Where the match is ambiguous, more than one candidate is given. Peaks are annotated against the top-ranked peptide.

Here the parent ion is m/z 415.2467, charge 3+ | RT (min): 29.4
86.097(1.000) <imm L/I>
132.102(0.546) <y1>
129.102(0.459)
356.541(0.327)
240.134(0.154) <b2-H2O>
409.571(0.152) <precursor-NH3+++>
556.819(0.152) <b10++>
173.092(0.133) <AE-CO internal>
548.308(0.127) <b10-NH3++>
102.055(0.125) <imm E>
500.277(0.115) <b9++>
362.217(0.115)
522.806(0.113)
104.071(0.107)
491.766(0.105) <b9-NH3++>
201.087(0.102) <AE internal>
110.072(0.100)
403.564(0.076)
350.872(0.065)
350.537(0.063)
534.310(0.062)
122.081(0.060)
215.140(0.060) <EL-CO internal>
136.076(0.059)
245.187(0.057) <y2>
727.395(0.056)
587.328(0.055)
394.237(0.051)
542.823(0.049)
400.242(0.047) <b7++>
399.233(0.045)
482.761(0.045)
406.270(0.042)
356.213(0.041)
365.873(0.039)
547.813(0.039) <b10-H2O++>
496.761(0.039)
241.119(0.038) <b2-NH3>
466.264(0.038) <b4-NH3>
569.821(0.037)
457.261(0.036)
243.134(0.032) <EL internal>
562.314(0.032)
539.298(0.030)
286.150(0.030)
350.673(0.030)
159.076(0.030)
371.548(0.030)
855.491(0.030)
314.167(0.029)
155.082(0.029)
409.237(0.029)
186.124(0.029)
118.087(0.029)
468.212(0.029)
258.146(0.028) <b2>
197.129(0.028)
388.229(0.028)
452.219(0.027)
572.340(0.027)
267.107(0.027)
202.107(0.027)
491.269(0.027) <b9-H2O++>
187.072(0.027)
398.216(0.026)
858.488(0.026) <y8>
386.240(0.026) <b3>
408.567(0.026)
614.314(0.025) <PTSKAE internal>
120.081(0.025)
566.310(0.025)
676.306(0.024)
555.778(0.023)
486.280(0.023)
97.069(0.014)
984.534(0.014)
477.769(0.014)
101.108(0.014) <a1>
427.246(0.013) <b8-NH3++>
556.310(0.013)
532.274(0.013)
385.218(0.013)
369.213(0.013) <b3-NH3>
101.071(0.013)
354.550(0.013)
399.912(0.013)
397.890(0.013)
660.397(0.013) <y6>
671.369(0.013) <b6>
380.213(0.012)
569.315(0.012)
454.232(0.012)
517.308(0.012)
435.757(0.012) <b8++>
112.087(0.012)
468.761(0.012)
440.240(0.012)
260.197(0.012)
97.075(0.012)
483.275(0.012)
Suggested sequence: KEKPTSKAELL
Reliability: 0.99
Alternative assignments: none
Mods: none | Formula: C55H98N14O18 | Error: -0.1 ppm | Matched intensity: 51% | Backbone bonds with an ion: 8 of 10 | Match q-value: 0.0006 | Organism: Homo sapiens | Stretches of unproven order: K1-E2, P4-T5

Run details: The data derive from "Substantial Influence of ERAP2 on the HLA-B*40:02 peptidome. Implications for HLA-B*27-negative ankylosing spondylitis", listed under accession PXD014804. The specimen is from Homo sapiens. Experimental condition: strain: HMy2.C1R transfected with HLA-B*40:02; material: B lymphoblastoid cells; extract: HLA class I-bound peptides (W6/32 immunoaffinity, acid elution). The peptides under study were measured in the absence of a protease digestion step. Tandem mass spectra were obtained on Q Exactive by means of HCD fragmentation.